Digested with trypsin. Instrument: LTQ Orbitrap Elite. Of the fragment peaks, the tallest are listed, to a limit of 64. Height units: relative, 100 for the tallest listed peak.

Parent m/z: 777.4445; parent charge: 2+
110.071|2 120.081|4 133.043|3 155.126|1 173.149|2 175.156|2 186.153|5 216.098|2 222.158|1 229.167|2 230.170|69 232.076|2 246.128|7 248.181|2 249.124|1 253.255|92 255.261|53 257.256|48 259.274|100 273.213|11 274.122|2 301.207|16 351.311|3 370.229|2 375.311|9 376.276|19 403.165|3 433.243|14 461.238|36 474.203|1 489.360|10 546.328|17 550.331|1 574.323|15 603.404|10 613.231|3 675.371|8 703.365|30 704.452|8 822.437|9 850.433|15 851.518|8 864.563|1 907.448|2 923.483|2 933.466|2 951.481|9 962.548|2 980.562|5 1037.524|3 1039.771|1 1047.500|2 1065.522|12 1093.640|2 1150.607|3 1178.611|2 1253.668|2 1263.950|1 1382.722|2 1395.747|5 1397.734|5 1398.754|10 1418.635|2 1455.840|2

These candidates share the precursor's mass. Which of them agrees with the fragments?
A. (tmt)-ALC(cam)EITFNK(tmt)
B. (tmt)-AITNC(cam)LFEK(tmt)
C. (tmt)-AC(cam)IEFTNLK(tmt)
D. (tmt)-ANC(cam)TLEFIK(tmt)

(tmt)-AC(cam)IEFTNLK(tmt), choice C.

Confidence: 99%
Peak identities:
- 376.276: y1
- 489.360: y2
- 603.404: y3
- 704.452: y4
- 851.518: y5
- 980.562: y6
- 1093.640: y7
- 1253.668: y8
- 301.207: b1
- 461.238: b2
- 574.323: b3
- 703.365: b4
- 850.433: b5
- 951.481: b6
- 1065.522: b7
- 1178.611: b8
- 962.548: y6-H2O
- 933.466: b6-H2O
- 273.213: a1
- 433.243: a2
- 546.328: a3
- 675.371: a4
- 822.437: a5
- 923.483: a6
- 1037.524: a7
- 1150.607: a8
- 403.165: int(C(cam)IE)
- 120.081: immonium F
- 133.043: immonium C(cam)
- 230.170: whole tag